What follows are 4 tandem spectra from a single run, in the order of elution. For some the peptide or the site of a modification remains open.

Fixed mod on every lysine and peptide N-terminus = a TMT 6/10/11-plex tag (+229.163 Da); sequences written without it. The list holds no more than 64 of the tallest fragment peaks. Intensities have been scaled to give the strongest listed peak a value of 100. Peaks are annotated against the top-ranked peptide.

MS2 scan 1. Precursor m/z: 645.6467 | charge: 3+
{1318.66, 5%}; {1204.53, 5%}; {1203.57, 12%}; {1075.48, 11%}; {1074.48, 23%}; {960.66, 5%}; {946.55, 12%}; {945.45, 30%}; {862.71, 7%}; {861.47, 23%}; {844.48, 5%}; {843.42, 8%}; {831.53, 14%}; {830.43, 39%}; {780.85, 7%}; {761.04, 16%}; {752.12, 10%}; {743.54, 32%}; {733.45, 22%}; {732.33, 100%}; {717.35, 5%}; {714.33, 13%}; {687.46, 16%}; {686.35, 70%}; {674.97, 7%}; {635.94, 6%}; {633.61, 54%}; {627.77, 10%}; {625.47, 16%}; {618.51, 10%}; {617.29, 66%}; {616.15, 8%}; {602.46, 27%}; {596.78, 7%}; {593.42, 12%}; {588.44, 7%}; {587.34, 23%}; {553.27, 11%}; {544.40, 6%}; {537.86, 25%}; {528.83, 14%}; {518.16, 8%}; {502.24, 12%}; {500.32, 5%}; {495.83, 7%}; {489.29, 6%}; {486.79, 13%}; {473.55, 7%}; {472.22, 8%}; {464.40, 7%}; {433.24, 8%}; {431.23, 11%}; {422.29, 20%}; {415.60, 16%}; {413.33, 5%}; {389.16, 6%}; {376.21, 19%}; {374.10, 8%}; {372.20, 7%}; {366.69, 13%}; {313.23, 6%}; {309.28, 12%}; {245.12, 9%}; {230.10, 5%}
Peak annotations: y(1) 376.21, y(2) 433.24, y(3) 502.24, y(4) 617.29, y(4)(2+) 309.28, y(5) 732.33, y(5)(2+) 366.69, y(6) 861.47, y(6)(2+) 431.23, y(7)(2+) 495.83, y(8)(2+) 553.27, y(9)(2+) 596.78, y(10)(2+) 625.47, y(11)(2+) 674.97, b(2) 472.22, b(3) 587.34, b(4) 686.35, b(5)(2+) 372.20, b(6) 830.43, b(7) 945.45, b(8) 1074.48, b(8)(2+) 537.86, b(9) 1203.57, b(9)(2+) 602.46, b(10) 1318.66, b(11)(2+) 717.35, b(12)(2+) 752.12, y(5)-H2O 714.33, y(6)-H2O 843.42, y(7)-H2O(2+) 486.79, y(8)-H2O(2+) 544.40, y(10)-H2O(2+) 616.15, b(7)-H2O(2+) 464.40, b(8)-H2O(2+) 528.83, b(9)-H2O(2+) 593.42, b(3) iso1 588.44, b(4) iso1 687.46, y(5) iso1 733.45, b(6) iso1 831.53, y(6)-H2O iso1 844.48, b(7) iso1 946.55, b(8) iso1 1075.48, b(9) iso1 1204.53
Best hit: IEDVGSDEEDDS[-18.0106]GK (85%); alternatively IEDVGSDEEDD[-18.0106]SGK (5%)
Positional isomers that this scan does not fully resolve.
Modified residues: dehydration on S12

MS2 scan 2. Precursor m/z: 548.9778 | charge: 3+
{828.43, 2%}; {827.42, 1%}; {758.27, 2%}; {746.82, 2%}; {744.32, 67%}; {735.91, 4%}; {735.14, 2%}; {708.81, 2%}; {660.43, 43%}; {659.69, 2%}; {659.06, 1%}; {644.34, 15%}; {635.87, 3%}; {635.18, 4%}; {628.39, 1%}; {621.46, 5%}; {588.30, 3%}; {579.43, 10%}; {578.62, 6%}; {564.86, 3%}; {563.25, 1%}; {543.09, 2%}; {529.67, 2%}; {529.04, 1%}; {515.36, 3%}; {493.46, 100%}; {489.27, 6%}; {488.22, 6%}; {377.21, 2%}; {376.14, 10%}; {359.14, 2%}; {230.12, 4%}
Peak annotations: nothing assigned
Best hit: no peptide assigned

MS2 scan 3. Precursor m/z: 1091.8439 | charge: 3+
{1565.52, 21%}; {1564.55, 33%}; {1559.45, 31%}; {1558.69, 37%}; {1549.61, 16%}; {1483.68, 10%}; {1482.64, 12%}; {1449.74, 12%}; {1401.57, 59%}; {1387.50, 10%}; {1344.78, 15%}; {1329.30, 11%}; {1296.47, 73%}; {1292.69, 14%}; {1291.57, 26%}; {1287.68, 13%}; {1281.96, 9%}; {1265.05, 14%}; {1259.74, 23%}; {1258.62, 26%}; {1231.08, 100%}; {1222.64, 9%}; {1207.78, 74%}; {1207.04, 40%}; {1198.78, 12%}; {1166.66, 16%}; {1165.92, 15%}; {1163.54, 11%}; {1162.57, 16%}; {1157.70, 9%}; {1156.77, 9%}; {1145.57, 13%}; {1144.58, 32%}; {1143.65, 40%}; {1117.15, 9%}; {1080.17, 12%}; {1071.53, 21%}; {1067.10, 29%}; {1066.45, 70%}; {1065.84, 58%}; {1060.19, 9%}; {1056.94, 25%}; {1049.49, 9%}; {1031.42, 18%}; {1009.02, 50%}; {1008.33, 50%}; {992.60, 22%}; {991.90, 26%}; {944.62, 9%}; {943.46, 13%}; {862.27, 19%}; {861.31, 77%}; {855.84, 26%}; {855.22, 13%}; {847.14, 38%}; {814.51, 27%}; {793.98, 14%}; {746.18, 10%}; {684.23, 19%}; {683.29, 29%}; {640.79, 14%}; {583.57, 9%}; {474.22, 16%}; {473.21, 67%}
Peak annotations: y(2) 473.21, y(4) 683.29, y(5) 814.51, y(6) 943.46, y(8) 1143.65, y(9) 1258.62, y(11) 1482.64, y(13)(2+) 855.84, y(16)(2+) 991.90, y(20)(2+) 1207.04, y(21)(2+) 1265.05, y(22)(2+) 1329.30, b(4) 746.18, b(5) 861.31, b(7) 1049.49, b(8) 1162.57, b(9) 1291.57, b(12) 1564.55, b(13)(2+) 847.14, b(16)(2+) 1008.33, b(17)(2+) 1065.84, b(19)(2+) 1165.92, b(21)(2+) 1296.47, b(22)(2+) 1344.78, b(23)(2+) 1401.57, b(7)-H2O 1031.42, y(17)(2+) or b(17)-H2O(2+) 1056.94, y(2) iso1 474.22, b(5) iso1 862.27, y(6) iso1 944.62, y(8) iso1 1144.58, y(9) iso1 1259.74, b(9) iso1 1292.69, y(11) iso1 1483.68, b(12) iso1 1565.52
Best hit: EEEEDSTIEASDQVSDDTVEMPLPK with a sodium ion in place of a proton (+21.982 Da); the site is not settled (90%)
Protein: Nucleoprotein TPR (TPR, P12270)

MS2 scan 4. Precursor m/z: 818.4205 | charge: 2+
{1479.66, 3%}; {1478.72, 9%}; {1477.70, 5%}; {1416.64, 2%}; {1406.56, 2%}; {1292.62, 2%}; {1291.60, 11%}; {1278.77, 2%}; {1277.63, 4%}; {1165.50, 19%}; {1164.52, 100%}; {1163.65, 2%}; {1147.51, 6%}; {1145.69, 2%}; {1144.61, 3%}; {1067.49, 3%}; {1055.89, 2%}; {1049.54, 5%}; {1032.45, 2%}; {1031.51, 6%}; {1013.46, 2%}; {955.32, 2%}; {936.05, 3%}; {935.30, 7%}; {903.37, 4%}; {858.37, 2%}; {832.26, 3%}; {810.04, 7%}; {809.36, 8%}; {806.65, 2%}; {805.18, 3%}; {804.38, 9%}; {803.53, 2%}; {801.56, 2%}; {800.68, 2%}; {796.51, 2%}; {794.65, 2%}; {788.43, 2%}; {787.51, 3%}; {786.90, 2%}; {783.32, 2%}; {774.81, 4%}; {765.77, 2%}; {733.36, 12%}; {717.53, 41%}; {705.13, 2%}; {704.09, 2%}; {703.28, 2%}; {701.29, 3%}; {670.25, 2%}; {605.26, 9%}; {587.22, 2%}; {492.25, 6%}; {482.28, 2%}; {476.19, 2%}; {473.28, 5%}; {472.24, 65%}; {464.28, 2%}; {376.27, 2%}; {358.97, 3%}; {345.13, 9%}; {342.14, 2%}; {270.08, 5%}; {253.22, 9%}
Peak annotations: y(4) 472.24, y(6) 701.29, y(7) 832.26, y(8) 903.37, y(10) 1144.61, y(11) 1291.60, b(1) 345.13, b(2) 492.25, b(3) 605.26, b(4) 733.36, b(5) 804.38, b(6) 935.30, b(7) 1049.54, b(8) 1164.52, b(9) 1277.63, b(10)(2+) 717.53, y(9)-H2O 1013.46, b(5)-NH3 787.51, b(8)-NH3 1147.51, b(10)-NH3 1416.64, prec-H2O(2+) 809.36, y(4) iso1 473.28, y(10) iso1 1145.69, b(8) iso1 1165.50, b(9) iso1 1278.77, y(11) iso1 1292.62
Best hit: DFLQAMNDIRPS (99%)
Modified residues: only the fixed ones
Protein: ATPase family gene 2 protein homolog A (AFG2A, Q8NB90)

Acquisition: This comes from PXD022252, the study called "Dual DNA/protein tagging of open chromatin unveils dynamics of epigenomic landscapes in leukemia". Sampled organism(s): Homo sapiens. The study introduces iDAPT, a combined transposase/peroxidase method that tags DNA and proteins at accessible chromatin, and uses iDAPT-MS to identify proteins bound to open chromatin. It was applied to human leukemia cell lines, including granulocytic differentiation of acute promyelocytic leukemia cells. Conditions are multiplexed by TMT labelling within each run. Conditions of this sample: material: nuclear lysate; extract: streptavidin enrichment of biotin-tagged chromatin proteins. For digestion, trypsin was used. Fragment spectra were generated by CID and measured on LTQ Orbitrap. Fragment masses are of low resolution, good to about 0.5 m/z.